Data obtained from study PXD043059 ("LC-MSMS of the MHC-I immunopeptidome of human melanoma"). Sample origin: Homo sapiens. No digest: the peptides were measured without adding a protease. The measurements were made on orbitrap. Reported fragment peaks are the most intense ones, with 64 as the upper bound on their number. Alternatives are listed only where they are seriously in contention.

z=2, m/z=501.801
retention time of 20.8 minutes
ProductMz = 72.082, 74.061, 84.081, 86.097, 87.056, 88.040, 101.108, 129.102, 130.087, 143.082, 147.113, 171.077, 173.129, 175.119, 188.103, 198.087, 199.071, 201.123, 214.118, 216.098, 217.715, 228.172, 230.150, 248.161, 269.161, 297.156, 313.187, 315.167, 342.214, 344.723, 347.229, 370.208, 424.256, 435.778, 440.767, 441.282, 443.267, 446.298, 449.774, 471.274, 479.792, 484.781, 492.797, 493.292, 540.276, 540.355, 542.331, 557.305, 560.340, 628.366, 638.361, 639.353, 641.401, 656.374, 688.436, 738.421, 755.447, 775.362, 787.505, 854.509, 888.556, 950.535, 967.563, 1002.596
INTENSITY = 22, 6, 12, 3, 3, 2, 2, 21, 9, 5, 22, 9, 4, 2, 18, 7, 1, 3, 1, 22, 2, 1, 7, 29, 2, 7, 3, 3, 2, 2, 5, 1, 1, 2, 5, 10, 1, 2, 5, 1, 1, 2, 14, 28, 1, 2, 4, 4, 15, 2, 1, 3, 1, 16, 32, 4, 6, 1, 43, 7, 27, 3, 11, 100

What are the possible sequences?
NTVKNVVTK, near certain, 99%

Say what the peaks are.
147.11 y1, 248.16 y2, 347.23 y3, 446.30 y4, 560.34 y5, 688.44 y6, 344.72 y6++, 787.51 y7, 888.56 y8, 216.10 b2, 315.17 b3, 443.27 b4, 557.31 b5, 656.37 b6, 755.45 b7, 129.10 y1-H2O, 130.09 y1-NH3, 230.15 y2-H2O, 542.33 y5-H2O, 435.78 y8-H2O++, 198.09 b2-H2O, 199.07 b2-NH3, 297.16 b3-H2O, 540.28 b5-NH3, 638.36 b6-H2O, 639.35 b6-NH3, 738.42 b7-NH3, 87.06 a1, 188.10 a2, 492.80 precursor-H2O++, 493.29 precursor-NH3++, 1002.60 precursor, 173.13 internal TV-CO, 201.12 internal TV, 214.12 internal NV, 228.17 internal VK, 313.19 internal NVV, 342.21 internal VKN, 441.28 internal VKNV, 72.08 imm. V, 74.06 imm. T, 84.08 imm. K-NH3, 101.11 imm. K

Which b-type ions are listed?
b2, b3, b4, b5, b6 and b7.